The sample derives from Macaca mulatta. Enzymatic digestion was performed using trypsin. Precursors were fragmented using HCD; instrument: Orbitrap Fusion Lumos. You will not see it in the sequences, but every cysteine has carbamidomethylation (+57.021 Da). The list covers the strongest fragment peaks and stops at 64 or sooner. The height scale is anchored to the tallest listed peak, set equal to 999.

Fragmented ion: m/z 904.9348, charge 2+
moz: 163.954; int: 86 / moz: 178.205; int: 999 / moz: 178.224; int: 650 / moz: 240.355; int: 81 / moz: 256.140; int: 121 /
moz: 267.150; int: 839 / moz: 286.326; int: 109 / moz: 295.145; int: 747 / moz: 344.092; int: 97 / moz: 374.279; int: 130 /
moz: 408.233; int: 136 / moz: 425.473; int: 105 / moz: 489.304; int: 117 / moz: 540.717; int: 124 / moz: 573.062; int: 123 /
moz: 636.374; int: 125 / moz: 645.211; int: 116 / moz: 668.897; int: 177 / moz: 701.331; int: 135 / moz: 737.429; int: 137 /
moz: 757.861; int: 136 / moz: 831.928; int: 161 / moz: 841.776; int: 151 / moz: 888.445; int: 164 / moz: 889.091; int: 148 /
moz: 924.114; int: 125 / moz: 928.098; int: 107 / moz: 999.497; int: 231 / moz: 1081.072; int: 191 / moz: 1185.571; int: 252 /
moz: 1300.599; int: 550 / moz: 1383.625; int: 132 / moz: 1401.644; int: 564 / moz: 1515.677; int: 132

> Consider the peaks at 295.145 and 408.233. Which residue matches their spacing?
Peak-to-peak difference 113.088; matches leucine or isoleucine (L/I), residue mass 113.084.

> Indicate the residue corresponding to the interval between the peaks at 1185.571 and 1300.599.
The residue matching the gap of 115.028 is asparagine (N) with deamidation, residue mass 115.027.

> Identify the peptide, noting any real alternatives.
FFLTN(+0.98)GEMMTFDKVK
Assignment confidence: 99%
Next best: n/a

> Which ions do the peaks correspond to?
{"y3 +KVK": 374.28, "y4 +D": 489.30, "y5 +F": 636.37, "y6 +T": 737.43, "y8 +MM": 999.50, "y10 +GE": 1185.57, "y11 +N(+0.98)": 1300.60, "y12 +T": 1401.64, "y12++": 701.33, "y13++ +L": 757.86, "b2 +FF": 295.15, "b3 +L": 408.23, "y12-H2O": 1383.63, "a2": 267.15}

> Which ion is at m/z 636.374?
You are looking at y5 at m/z 636.374, which corresponds to the last 5 residues (FDKVK), charge 1+.

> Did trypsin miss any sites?
1, located after K13.

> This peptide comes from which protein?
Mannose-binding protein C (MBL2, A0A1D5R122), residues 145 to 159; number of other genes with the same peptide: 2.

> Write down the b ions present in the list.
b2 and b3.